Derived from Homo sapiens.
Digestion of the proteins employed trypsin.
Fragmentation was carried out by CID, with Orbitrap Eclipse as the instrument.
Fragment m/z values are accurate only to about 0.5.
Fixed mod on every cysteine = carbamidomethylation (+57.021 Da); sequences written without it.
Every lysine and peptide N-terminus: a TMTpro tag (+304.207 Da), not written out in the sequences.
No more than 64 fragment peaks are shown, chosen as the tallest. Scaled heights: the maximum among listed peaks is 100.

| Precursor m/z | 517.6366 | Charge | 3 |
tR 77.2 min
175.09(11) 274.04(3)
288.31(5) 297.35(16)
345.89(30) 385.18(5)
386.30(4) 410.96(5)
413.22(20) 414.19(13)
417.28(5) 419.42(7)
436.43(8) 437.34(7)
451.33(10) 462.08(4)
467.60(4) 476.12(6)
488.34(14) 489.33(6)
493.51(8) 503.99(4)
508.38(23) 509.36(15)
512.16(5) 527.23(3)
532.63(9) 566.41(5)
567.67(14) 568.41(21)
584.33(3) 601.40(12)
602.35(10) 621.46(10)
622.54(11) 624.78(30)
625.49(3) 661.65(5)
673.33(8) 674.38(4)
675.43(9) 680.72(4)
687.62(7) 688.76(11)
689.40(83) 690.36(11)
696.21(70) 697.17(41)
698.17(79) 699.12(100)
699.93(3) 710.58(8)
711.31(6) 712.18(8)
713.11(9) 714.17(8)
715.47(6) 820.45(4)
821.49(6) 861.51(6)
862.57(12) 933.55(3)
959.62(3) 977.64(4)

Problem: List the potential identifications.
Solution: NRDFLLALER
Posterior probability: 0.99

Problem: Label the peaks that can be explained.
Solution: y1 175.09, y3 417.28, y4 488.34, y5 601.40, y7 861.51, b3++ 345.89, b6++ 532.63, b7++ 567.67, b8++ 624.78, b9++ 688.76, b3-NH3 673.33, b4-NH3 820.45, b3-NH3 iso1 674.38

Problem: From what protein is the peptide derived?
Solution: CUE domain-containing protein 1 (CUEDC1, Q9NWM3), residues 252 to 261.

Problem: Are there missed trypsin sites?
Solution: 1; cleavage was missed after R2.

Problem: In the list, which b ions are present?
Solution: b3, b6, b7, b8 and b9.

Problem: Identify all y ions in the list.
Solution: y1, y3, y4, y5 and y7.